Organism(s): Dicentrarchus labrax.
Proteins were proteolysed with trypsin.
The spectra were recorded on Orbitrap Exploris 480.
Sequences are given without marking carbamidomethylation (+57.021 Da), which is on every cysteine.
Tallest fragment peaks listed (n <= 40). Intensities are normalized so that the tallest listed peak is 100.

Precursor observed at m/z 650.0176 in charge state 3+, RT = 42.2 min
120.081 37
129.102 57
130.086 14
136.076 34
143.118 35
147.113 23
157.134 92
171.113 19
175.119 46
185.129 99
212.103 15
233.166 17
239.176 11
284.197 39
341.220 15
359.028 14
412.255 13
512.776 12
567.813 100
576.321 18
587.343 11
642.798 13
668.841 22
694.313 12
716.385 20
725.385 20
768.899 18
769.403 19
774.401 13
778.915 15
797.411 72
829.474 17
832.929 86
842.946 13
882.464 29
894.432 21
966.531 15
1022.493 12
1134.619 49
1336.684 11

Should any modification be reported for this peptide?
No, there is none to report.

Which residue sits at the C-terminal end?
R (arginine).

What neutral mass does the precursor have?
1947.031 Da, the result of (m/z minus 1.00728) times 3.

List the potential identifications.
ALVAGSLSDPAHLEHFKR (confident)

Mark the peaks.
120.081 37 imm F
129.102 57 unassigned
130.086 14 unassigned
136.076 34 unassigned
143.118 35 int VA-CO
147.113 23 unassigned
157.134 92 a(2)
171.113 19 int VA
175.119 46 y(1)
185.129 99 b(2)
212.103 15 unassigned
233.166 17 unassigned
239.176 11 unassigned
284.197 39 b(3)
341.220 15 int LVAG
359.028 14 unassigned
412.255 13 b(5)
512.776 12 unassigned
567.813 100 y(9) 2+
576.321 18 unassigned
587.343 11 y(4)
642.798 13 unassigned
668.841 22 y(11) 2+
694.313 12 unassigned
716.385 20 y(5)
725.385 20 y(12) 2+
768.899 18 y(13) 2+
769.403 19 y(13) 2+ M+1
774.401 13 unassigned
778.915 15 unassigned
797.411 72 y(14) 2+
829.474 17 y(6)
832.929 86 y(15) 2+
842.946 13 unassigned
882.464 29 y(16) 2+
894.432 21 unassigned
966.531 15 y(7)
1022.493 12 unassigned
1134.619 49 y(9)
1336.684 11 y(11)

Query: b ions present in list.
b2, b3 and b5.